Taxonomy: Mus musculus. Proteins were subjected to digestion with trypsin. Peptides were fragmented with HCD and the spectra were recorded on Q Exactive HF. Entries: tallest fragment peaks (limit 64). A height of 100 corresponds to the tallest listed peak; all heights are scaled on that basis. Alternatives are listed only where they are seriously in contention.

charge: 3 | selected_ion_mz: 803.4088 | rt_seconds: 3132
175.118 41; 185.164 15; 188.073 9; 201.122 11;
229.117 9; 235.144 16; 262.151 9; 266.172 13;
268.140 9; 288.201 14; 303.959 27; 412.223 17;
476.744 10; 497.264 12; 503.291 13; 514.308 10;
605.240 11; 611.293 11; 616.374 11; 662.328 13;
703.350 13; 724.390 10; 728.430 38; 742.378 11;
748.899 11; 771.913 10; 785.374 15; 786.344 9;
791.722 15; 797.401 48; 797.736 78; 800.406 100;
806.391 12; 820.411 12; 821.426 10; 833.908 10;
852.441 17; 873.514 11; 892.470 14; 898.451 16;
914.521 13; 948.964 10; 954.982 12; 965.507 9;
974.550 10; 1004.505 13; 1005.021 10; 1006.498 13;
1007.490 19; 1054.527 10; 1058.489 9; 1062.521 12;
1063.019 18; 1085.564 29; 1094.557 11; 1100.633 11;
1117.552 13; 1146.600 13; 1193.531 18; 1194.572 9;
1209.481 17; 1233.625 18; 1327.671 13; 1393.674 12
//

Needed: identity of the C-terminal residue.
R, that is, arginine.

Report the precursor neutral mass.
Mass (neutral) 2407.205 Da, computed as (m/z − 1.00728) × 3.

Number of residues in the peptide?
It contains 19 residues.

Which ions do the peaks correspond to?
y1 175.118
y4^2 266.172
y6^2 412.223
y7^2 476.744
y10^2 662.328
y13^2 833.908
y14^2 898.451
y15^2 948.964
y17^2 1062.521
b6 742.378
b9 1085.564
b11 1327.671
b18^2 1117.552
y4-NH3 514.308
y9-NH3 1193.531
b2-NH3 268.140
prec-H2O^3 797.401
prec-NH3^3 797.736
y17^2 isotope 1063.019

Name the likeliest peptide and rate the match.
{"QRQVTEITEIEEEYEISRR": "99%"}

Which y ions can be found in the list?
y1, y4, y6, y7, y10, y13, y14, y15 and y17.

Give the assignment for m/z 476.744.
The m/z 476.744 peak is y7^2, meaning the last 7 residues (EYEISRR), charge 2+.

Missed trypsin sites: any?
2 altogether: after R2 and R18.

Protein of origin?
Titin (Ttn, A2ASS6), residues 34027 to 34045.